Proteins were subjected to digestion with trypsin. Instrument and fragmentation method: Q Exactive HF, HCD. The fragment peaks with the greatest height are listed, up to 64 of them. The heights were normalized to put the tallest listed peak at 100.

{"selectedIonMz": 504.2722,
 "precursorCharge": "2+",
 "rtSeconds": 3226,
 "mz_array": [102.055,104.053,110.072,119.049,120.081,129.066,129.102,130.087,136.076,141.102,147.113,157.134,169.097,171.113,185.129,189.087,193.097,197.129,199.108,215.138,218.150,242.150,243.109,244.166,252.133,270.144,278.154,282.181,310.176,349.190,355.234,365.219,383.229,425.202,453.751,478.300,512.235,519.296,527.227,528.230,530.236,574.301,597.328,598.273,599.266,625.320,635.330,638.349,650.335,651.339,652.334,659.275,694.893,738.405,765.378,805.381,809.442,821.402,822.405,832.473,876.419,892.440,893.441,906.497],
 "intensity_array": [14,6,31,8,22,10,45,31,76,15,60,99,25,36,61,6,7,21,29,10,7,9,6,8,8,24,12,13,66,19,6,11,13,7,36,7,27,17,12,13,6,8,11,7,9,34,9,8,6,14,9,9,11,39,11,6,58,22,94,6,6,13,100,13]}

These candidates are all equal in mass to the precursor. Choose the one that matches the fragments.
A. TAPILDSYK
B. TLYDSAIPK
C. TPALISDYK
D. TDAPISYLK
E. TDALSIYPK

Candidate C. b and y ions matched: 9 for A, 5 for B, 12 for C, 3 for D and 4 for E.

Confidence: 0.90
Fragment annotation:
ion	m/z
y1	147.113
y2	310.176
y3	425.202
y4	512.235
y5	625.320
y6	738.405
y7	809.442
y8	906.497
y8^2+	453.751
b2	199.108
b3	270.144
b4	383.229
y1-H2O	129.102
y1-NH3	130.087
b3-H2O	252.133
b4-H2O	365.219
b5-H2O	478.300
a2	171.113
a3	242.150
a4	355.234
internal PA-CO	141.102
internal AL-CO	157.134
internal PA	169.097
internal AL	185.129
internal PAL	282.181
internal PALISD	597.328
immonium Y	136.076